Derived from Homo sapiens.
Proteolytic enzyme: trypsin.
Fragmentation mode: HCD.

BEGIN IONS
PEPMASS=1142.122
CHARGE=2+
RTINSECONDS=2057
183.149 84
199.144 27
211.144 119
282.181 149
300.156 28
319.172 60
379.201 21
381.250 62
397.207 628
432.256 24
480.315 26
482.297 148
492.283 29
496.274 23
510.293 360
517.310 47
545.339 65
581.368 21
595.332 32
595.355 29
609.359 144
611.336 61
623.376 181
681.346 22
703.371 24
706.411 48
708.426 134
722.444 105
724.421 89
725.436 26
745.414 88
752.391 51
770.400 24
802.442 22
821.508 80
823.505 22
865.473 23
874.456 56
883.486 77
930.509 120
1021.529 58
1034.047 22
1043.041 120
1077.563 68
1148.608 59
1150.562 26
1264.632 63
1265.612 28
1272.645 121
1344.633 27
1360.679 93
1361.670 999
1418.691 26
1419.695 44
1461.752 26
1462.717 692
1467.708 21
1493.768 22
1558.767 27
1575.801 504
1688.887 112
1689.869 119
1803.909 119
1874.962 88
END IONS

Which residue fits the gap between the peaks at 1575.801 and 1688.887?
Between the peaks lies a gap of 113.086, matching leucine or isoleucine (L/I), for which the residue mass is 113.084.

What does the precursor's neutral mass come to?
It is 2282.229 Da, since (m/z − 1.00728) × 2 gives that value.

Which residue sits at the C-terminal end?
Arginine [R].

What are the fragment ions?
internal-PL-28: 183.149
b2: 199.144
internal-PL: 211.144
internal-PLA: 282.181
internal-LAD: 300.156
y3: 319.172
internal-VPLA: 381.250
internal-PLAD: 397.207
y4: 432.256
b5: 480.315
internal-PLADI: 510.293
y5: 545.339
b6: 595.355
internal-PLADII: 623.376
y12^2: 681.346
b7: 708.426
y7: 745.414
b8: 821.508
y8: 874.456
y9: 1021.529
y19-18^2: 1034.047
y19^2: 1043.041
y10: 1150.562
y11: 1264.632
y12-17: 1344.633
y12: 1361.670
y13: 1462.717
y14-17: 1558.767
y14: 1575.801
y15: 1688.887
y16: 1803.909
y17: 1874.962

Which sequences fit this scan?
* VVPLADIITPNQ[Deamidated]FEAELLSGR	90%
* VVPLADIITPN[Deamidated]QFEAELLSGR	10%
The peaks do not settle the modification site.

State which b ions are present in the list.
b2, b5, b6, b7 and b8.

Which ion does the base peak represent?
The signal at m/z 1361.670 is annotated y12: the last 12 residues (PNQFEAELLSGR), charge 1+.

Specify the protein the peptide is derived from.
Pyridoxal kinase (PDXK, O00764), residues 140 to 160.

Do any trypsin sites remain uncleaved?
No site was missed.